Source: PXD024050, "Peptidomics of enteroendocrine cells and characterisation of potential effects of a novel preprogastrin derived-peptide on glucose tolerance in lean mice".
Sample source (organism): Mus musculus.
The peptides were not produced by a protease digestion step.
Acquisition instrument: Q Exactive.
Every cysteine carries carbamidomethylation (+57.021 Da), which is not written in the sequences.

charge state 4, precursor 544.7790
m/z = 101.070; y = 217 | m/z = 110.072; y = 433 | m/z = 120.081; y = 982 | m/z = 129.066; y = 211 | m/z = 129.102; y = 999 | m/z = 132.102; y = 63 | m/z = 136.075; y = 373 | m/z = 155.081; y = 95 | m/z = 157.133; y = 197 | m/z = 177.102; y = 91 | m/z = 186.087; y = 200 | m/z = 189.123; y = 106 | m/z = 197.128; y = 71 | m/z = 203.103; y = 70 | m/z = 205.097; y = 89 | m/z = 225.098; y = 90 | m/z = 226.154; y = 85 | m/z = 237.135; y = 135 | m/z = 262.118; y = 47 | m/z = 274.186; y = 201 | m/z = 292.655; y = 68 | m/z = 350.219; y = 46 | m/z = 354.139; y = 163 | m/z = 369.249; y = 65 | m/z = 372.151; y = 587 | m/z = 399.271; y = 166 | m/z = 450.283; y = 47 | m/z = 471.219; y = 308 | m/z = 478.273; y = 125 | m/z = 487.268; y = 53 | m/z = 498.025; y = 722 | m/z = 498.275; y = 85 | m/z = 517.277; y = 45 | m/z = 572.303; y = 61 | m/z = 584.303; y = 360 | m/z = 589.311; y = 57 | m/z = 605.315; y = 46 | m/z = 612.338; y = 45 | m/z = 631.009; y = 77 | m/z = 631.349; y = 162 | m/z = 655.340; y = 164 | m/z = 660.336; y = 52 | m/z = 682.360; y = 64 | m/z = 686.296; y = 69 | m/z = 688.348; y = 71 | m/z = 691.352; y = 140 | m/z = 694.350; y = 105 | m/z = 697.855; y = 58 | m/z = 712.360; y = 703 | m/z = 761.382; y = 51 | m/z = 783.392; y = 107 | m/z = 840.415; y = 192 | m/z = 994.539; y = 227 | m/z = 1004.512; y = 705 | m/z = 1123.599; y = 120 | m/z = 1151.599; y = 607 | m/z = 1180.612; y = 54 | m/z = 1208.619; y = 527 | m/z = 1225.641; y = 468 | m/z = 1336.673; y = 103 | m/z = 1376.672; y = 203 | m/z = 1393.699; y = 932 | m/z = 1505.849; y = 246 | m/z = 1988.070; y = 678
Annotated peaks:
m/z 372.15: y_3
m/z 471.22: y_4
m/z 584.30: y_5
m/z 292.66: y_5 2+
m/z 655.34: y_6
m/z 712.36: y_7
m/z 783.39: y_8
m/z 840.42: y_9
m/z 1151.60: b_11
m/z 1208.62: b_12
m/z 1336.67: b_13
m/z 1393.70: b_14
m/z 761.38: b_16 2+
m/z 354.14: y_3-H2O
m/z 694.35: y_7-H2O
m/z 688.35: b_14-H2O 2+
m/z 1123.60: a_11
m/z 129.07: int GA
m/z 155.08: int GP
m/z 177.10: int FG-CO
m/z 186.09: int GQ
m/z 205.10: int FG
m/z 225.10: int HS
m/z 226.15: int PK
m/z 237.14: int VH
m/z 262.12: int NF
m/z 350.22: int LVH
m/z 487.27: int PKGFG
m/z 101.07: imm Q
m/z 110.07: imm H
m/z 120.08: imm F
Candidate: AKNFGPKGFGFGQGAGALVHSE [0.95]
Modifications: none
Monoisotopic mass: 2175.0861 Da
Precursor error: +0.3 ppm
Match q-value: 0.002
Protein: Cysteine and glycine-rich protein 1 (Csrp1, P97315)
Protein positions: 172-193
Taxon: Mus musculus
Neutral mass: 2175.087 Da
Stretches of unproven order: A1-F11, H20-E22